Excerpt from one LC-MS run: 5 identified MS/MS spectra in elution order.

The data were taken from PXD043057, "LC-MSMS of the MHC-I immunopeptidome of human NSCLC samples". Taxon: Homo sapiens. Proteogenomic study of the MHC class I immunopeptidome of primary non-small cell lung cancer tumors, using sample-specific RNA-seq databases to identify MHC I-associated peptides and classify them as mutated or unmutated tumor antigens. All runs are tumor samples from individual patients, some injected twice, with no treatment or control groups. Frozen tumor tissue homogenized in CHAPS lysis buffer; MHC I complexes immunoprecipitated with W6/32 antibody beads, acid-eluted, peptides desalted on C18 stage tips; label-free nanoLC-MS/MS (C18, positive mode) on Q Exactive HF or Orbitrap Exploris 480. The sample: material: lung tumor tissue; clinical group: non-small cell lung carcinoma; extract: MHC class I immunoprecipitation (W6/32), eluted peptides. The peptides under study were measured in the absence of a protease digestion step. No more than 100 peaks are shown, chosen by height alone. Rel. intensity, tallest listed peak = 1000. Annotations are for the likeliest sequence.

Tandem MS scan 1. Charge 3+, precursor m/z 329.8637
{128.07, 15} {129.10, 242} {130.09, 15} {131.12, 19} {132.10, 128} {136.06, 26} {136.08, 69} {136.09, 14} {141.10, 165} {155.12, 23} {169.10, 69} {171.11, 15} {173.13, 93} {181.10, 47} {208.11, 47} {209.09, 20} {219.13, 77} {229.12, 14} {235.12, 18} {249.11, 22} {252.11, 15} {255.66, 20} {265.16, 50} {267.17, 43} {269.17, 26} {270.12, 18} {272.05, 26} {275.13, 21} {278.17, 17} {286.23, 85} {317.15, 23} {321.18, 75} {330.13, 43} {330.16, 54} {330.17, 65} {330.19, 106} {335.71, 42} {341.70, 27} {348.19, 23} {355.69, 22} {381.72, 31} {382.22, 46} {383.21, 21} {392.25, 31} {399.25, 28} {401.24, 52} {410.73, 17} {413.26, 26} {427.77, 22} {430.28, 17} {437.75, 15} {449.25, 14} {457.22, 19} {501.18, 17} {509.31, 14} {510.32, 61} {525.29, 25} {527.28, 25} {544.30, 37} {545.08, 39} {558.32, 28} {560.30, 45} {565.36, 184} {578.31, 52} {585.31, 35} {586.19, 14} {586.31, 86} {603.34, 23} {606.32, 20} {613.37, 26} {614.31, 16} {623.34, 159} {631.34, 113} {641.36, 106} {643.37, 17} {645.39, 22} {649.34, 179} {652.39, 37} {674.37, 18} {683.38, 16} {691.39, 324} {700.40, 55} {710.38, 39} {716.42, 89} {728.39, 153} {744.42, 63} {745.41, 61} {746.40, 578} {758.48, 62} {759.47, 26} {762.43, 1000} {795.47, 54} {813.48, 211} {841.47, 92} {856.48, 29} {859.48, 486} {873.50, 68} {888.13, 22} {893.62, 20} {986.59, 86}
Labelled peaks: y1 132.10 | b4-NH3^2 169.10 | y2 219.13 | b5^2 255.66 | y7^2 381.72 | internal PAGR 382.22 | internal AGRK 413.26 | b5 510.32 | internal PAGRKM 641.36 | y6-NH3 674.37 | y6 691.39 | y7-H2O 744.42 | y7-NH3 745.41 | y7 762.43 | y8-H2O 841.47 | b8 856.48 | y8 859.48
Call: KPAGRKMSL
Certainty: very strong

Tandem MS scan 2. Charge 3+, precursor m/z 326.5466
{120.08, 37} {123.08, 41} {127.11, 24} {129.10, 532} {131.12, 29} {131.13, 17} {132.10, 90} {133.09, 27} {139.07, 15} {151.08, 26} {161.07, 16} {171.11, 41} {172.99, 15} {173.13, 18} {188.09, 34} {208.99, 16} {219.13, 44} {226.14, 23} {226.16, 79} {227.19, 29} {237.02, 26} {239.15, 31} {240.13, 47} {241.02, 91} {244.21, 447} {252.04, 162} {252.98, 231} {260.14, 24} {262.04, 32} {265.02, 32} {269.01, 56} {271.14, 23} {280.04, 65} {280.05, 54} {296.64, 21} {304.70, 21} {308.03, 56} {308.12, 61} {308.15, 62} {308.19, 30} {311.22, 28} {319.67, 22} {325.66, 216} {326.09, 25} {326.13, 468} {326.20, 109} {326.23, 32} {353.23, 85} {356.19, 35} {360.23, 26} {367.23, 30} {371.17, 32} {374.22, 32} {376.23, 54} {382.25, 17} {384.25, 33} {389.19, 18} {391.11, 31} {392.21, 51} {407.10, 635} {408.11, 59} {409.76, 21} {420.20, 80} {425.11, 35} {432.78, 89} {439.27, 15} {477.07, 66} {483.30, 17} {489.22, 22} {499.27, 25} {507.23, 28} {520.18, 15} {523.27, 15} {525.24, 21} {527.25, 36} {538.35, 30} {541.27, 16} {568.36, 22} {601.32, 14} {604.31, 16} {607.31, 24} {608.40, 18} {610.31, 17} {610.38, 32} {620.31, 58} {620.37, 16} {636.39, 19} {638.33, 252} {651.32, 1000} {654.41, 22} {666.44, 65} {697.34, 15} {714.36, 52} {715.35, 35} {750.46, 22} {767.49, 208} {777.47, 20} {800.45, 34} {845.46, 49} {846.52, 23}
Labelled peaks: y1 132.10 | b6^2 367.23 | y3 382.25 | y6^2 384.25 | y7^2 432.78 | y4 538.35 | y5 666.44 | y6-NH3 750.46 | y6 767.49
Call: LPTKRHLL
Certainty: strong

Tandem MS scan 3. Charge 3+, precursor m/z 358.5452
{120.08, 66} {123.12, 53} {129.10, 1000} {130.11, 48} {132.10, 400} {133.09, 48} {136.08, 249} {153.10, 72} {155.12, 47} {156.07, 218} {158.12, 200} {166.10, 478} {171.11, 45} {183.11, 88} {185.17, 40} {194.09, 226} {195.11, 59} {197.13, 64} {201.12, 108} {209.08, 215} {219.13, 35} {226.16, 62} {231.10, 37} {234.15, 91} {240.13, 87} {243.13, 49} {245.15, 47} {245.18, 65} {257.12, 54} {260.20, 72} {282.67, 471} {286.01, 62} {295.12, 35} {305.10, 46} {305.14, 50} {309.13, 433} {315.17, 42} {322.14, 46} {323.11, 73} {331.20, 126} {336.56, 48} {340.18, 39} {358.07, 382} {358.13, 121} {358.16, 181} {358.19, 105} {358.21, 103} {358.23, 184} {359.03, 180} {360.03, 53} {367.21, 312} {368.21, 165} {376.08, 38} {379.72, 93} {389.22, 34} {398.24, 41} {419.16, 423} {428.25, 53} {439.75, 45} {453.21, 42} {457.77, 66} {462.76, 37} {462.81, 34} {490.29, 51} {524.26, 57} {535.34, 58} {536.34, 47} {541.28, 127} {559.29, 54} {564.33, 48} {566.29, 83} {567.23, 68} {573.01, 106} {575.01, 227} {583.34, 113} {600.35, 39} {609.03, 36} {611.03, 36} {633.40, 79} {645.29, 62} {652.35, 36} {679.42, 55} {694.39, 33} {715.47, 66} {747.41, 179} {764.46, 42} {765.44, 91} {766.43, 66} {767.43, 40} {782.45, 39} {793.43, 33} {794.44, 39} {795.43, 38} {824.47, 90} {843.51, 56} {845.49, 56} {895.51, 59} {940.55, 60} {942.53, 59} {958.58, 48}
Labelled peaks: y1 132.10 | y2-H2O 201.12 | y2 219.13 | b4^2 234.15 | b5^2 282.67 | b6^2 331.20 | b7^2 379.72 | b8^2 428.25 | b9-H2O^2 462.76 | a5 536.34 | b5 564.33 | b9 942.53
Call: RPRGPPPPSL
Certainty: very strong

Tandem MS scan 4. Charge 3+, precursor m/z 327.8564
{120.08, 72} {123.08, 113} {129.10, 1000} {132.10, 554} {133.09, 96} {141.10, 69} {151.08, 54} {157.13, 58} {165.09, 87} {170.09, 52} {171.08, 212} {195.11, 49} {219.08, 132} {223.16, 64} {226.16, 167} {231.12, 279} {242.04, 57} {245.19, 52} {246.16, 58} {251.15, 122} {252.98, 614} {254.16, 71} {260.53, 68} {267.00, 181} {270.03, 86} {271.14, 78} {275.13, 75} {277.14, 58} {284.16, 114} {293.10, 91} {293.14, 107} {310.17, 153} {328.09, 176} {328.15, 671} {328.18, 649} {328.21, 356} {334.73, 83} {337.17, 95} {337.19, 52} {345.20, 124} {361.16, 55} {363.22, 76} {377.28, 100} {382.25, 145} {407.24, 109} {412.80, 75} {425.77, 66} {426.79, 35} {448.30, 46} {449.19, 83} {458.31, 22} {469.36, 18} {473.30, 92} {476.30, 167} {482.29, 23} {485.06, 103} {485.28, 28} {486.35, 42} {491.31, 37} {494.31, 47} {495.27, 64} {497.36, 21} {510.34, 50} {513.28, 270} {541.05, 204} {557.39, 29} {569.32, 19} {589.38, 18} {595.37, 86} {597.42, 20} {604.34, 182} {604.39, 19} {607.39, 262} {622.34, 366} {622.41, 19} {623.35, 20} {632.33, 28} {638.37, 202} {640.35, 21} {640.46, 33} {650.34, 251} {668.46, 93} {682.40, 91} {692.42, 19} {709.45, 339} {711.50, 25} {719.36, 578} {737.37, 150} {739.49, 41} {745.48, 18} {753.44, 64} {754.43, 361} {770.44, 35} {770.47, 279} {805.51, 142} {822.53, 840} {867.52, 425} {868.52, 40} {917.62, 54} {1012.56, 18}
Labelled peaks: y1 132.10 | b2 226.16 | y2 245.19 | b4^2 246.16 | b3-H2O 345.20 | b3 363.22 | b4-H2O 473.30 | b4 491.31 | b5-H2O 604.34 | b5 622.34 | b5+i 623.35 | b6-H2O 719.36 | b6 737.37
Call: KPHKMDLL
Certainty: very strong

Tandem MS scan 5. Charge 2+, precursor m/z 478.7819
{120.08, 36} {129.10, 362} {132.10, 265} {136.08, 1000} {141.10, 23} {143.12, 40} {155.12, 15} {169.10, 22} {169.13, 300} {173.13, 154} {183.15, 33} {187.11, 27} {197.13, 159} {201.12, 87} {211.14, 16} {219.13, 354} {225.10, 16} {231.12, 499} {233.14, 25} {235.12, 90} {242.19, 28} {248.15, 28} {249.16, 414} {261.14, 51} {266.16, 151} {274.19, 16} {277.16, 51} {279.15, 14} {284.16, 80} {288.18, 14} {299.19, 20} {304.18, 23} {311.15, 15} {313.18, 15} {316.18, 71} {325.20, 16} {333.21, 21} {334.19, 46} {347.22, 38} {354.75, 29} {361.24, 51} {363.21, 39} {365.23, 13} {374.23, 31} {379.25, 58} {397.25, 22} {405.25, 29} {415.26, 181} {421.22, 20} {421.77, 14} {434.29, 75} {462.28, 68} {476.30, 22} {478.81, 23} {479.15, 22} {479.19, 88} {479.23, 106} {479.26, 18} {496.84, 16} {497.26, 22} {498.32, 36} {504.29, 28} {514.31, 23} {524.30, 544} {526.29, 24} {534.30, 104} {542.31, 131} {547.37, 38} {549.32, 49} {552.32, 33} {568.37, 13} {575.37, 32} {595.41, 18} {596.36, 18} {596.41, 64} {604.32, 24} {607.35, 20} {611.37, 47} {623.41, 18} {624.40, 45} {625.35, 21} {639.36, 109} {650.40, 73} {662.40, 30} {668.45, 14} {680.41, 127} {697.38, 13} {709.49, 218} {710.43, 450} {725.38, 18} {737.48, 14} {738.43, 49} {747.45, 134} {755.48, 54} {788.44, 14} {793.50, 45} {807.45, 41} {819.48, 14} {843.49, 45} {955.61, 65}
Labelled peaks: y1 132.10 | imm. Y 136.08 | internal VS-H2O 169.10 | internal PV-CO 169.13 | internal VS 187.11 | internal PV 197.13 | y2-H2O 201.12 | y2 219.13 | internal HP 235.12 | internal IK 242.19 | a2 249.16 | internal KH 266.16 | b2 277.16 | internal PVS 284.16 | internal HPV 334.19 | internal KHP 363.21 | internal IKH 379.25 | y4-H2O 397.25 | b3 405.25 | y4 415.26 | internal HPVS 421.22 | internal KHPV 462.28 | internal IKHP 476.30 | a4 514.31 | b4-H2O 524.30 | y5-H2O 534.30 | b4 542.31 | y5 552.32 | a5 611.37 | b5 639.36 | y6-H2O 662.40 | y6 680.41 | b6 738.43 | y7 793.50 | b7-H2O 807.45
Call: YIKHPVSL
Certainty: very strong